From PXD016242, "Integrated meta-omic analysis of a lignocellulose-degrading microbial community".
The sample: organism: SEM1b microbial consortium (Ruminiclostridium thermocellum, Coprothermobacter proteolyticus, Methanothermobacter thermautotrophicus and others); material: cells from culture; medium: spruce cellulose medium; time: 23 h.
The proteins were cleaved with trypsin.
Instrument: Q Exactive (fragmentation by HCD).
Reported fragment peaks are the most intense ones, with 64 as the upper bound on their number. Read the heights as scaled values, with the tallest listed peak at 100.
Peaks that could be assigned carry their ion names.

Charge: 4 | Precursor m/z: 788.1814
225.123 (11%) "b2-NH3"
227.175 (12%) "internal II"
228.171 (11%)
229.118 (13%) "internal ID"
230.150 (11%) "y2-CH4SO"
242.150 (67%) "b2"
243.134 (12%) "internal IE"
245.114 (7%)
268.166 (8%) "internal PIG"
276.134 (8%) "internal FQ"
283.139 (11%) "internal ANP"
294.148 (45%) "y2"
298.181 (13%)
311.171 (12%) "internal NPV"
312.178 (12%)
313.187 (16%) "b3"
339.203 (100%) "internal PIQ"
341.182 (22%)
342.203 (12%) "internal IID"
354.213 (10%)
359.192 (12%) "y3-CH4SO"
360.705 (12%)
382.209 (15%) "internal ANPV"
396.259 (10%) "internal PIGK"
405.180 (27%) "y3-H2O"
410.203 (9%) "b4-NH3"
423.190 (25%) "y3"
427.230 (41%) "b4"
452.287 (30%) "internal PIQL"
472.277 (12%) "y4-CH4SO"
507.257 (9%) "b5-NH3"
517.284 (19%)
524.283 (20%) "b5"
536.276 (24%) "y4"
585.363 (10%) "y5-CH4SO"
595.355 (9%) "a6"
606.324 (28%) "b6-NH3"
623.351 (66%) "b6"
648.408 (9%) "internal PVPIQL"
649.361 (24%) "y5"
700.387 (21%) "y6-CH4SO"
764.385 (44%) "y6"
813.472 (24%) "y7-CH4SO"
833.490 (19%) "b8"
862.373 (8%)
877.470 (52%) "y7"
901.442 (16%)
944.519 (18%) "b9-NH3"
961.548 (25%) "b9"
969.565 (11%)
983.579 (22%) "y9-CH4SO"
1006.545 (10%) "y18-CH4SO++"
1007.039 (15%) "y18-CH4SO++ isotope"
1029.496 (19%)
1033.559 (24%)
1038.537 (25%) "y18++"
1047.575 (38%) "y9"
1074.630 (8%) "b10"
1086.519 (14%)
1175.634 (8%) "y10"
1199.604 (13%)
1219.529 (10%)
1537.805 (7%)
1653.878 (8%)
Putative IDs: {"LQANPVPIQLPIGKEDNFQGIIDLIEM(ox)K": 0.99}
Mods: oxidation on M27
Theoretical neutral mass: 3148.6842 Da
Cleavages seen: 16 of 27
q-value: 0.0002
Observed mass: 3148.696 Da